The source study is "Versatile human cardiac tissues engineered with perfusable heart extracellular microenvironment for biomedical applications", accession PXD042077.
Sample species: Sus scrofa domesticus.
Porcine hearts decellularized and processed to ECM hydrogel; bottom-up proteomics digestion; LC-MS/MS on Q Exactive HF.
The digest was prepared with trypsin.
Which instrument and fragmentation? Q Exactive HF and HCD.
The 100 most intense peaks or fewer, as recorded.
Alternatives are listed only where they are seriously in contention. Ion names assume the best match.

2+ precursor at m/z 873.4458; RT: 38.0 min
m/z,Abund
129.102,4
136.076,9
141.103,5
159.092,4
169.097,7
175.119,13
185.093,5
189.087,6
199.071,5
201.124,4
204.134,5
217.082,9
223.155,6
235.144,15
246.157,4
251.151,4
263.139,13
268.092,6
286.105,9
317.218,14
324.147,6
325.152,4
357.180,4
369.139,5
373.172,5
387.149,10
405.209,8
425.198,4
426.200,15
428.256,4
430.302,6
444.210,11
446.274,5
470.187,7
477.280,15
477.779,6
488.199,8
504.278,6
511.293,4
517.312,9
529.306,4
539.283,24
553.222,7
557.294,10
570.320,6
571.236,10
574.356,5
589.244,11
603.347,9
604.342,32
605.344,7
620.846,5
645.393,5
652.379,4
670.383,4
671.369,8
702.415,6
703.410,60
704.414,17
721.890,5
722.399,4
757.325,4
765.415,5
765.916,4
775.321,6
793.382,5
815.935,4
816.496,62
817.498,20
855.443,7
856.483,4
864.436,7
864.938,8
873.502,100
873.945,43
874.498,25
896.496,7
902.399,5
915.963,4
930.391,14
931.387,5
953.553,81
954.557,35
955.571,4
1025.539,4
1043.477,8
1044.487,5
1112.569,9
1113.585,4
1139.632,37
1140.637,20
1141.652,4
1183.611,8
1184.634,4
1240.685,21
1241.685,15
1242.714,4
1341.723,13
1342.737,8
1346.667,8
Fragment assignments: [(175.12, "y1+"), (246.16, "y2+"), (446.27, "y4+"), (517.31, "y5+"), (604.34, "y6+"), (703.41, "y7+"), (816.50, "y8+"), (953.55, "y9+"), (477.28, "y9++"), (1139.63, "y10+"), (570.32, "y10++"), (1240.69, "y11+"), (620.85, "y11++"), (1341.72, "y12+"), (671.37, "y12++"), (721.89, "y13++"), (765.42, "y14++"), (815.94, "y15++"), (217.08, "b2+"), (930.39, "b8+"), (1043.48, "b9+"), (428.26, "y4-H2O+"), (199.07, "b2-H2O+"), (286.11, "b3-H2O+"), (387.15, "b4-H2O+"), (488.20, "b5-H2O+"), (589.24, "b6-H2O+"), (775.32, "b7-H2O+"), (189.09, "a2+"), (902.40, "a8+"), (864.44, "p-H2O++"), (201.12, "int. TV"), (223.16, "int. HI-CO"), (251.15, "int. HI"), (324.15, "int. WH"), (159.09, "imm W"), (477.78, "y9++ M+1"), (605.34, "y6+ M+1"), (704.41, "y7+ M+1"), (765.92, "y14++ M+1"), (817.50, "y8+ M+1"), (864.94, "p-H2O++ M+1"), (931.39, "b8+ M+1"), (954.56, "y9+ M+1"), (1044.49, "b9+ M+1"), (1140.64, "y10+ M+1"), (1241.69, "y11+ M+1"), (1342.74, "y12+ M+1")]
Rank 1: DTSTTTWHIVSATVAR
Confidence: 0.99
Calculated mass: 1744.8744 Da | Backbone bonds with an ion: 14 of 15 | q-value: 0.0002 | Neutral mass: 1744.877 Da | Residues the ladder does not order: T13-V14